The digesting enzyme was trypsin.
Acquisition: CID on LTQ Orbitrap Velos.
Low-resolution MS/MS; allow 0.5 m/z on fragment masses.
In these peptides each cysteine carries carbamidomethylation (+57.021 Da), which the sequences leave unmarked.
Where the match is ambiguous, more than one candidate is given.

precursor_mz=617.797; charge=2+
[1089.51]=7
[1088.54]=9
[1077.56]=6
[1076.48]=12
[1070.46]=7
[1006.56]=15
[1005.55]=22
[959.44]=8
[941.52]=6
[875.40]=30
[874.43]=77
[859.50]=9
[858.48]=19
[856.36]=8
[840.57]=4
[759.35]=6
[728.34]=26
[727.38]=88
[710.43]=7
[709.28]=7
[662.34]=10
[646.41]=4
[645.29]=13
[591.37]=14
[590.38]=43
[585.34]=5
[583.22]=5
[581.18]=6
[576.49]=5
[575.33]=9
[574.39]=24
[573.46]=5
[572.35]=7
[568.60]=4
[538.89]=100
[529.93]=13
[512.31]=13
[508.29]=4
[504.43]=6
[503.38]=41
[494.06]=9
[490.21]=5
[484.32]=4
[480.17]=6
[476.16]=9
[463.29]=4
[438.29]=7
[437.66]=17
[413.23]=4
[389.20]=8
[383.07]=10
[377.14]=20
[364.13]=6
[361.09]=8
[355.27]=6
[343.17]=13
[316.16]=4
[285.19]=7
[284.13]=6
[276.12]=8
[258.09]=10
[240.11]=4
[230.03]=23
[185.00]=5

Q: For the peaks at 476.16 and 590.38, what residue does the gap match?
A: Gap: 114.22 | Match: asparagine (N) | Residue mass: 114.04

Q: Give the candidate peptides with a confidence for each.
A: SAAMFHNVTEK [99%]

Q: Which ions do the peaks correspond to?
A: y9^2+ = 538.89, y6 = 727.38, y7 = 874.43, y5 = 590.38, y8^2+ = 503.38, y7 isotope = 875.40, y6 isotope = 728.34, y10^2+ = 574.39, b3 = 230.03, y8 = 1005.55, y3 = 377.14, b8 = 858.48, y7^2+ = 437.66, y8 isotope = 1006.56, y5 isotope = 591.37, b4-18 = 343.17, b6 = 645.29, y9-18^2+ = 529.93, y9 = 1076.48, y2-18 = 258.09, b10 = 1088.54, b8 isotope = 859.50, y4 = 476.16, y2 = 276.12, b9 = 959.44, y7-18 = 856.36, b4 = 361.09, y6-17 = 710.43, y6-18 = 709.28, b10 isotope = 1089.51, y5-18 = 572.35, b10-18 = 1070.46, y9 isotope = 1077.56, b9-18 = 941.52, b7 = 759.35, b5-18 = 490.21, b5 = 508.29, b6 isotope = 646.41